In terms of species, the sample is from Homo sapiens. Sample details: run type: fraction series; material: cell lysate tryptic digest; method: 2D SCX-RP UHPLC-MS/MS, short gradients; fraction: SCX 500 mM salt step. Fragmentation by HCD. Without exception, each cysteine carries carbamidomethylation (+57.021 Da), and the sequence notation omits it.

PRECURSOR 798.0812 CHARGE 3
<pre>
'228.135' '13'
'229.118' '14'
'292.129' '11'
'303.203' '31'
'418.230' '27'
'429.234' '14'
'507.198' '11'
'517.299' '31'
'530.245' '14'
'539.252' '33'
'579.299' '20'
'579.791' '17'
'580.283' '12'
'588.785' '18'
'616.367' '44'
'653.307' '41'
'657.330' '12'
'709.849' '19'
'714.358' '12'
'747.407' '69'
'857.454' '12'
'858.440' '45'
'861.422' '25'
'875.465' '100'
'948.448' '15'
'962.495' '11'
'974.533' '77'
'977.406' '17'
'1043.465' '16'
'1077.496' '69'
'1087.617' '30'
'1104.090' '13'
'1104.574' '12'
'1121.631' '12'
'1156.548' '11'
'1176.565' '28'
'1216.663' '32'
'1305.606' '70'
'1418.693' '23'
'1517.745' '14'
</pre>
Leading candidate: SNADRLGFSEVELVQMVVDGVK
Reliability: confident, 99%
PTMs: none
Theoretical neutral mass: 2391.2104 Da
Precursor error: +4.7 ppm
Intensity explained: 85%
Bond coverage: 14 of 21
Protein: Creatine kinase B-type (CKB, P12277)
Residues: 337-358
Measured neutral mass: 2391.222 Da
Fragment assignments: 228.135 (internal VQ), 229.118 (internal EV), 292.129 (internal GFS), 303.203 (y3), 418.230 (y4), 429.234 (y8-18^2), 517.299 (y5), 530.245 (b10-18^2), 539.252 (b10^2), 588.785 (b11^2), 616.367 (y6), 653.307 (b12^2), 657.330 (b6), 709.849 (b13^2), 714.358 (b7), 747.407 (y7), 857.454 (y8-18), 858.440 (y8-17), 861.422 (b8), 875.465 (y8), 948.448 (b9), 974.533 (y9), 1077.496 (b10), 1087.617 (y10), 1176.565 (b11), 1216.663 (y11), 1305.606 (b12), 1418.693 (b13)